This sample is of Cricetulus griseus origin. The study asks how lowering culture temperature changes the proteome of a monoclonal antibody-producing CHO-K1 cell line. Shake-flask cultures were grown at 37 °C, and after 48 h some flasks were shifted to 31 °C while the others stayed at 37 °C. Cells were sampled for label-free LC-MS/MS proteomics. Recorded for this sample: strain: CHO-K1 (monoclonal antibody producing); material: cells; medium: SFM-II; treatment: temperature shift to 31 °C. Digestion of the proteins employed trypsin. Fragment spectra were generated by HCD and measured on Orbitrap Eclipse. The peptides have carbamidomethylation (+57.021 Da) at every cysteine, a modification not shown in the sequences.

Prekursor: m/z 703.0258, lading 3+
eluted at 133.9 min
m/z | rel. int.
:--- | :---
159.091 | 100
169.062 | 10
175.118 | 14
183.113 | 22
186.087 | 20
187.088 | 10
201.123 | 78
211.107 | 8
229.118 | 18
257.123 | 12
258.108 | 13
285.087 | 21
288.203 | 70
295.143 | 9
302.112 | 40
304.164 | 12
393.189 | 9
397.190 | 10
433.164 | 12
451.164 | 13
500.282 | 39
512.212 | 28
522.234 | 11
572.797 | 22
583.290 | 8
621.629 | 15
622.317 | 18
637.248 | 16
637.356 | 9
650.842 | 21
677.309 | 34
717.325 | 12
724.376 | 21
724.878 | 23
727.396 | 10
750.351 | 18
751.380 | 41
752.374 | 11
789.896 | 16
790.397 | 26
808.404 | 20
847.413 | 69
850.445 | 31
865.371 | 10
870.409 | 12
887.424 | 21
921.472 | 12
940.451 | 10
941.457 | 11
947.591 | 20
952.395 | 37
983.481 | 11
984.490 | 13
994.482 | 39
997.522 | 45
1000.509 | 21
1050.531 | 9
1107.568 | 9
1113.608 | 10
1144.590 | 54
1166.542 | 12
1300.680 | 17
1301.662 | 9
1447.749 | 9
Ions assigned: y6 = 677.309 | y7 +L = 790.397 | y8 +G = 847.413 | y9 +F = 994.482 | y10 +L = 1107.568 | b7 = 717.325 | b9 +LG = 887.424 | b10 +L = 1000.509 | y2-NH3 = 201.123 | b9-NH3 = 870.409 | b10-NH3 = 983.481 | b10-NH3 13C = 984.490
Best hit: GPYDVANLGLLFGLSENEAK
Conf.: 0.90
Other candidates: nothing close
Modifications: none
Elemental formula: C95H147N23O31
Calculated monoisotopic mass: 2106.0633 Da
Matched intensity: 24%
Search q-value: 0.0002
Observed mass: 2106.056 Da
Residues whose order the peaks leave open: G1-N7, L8-G9, S15-K20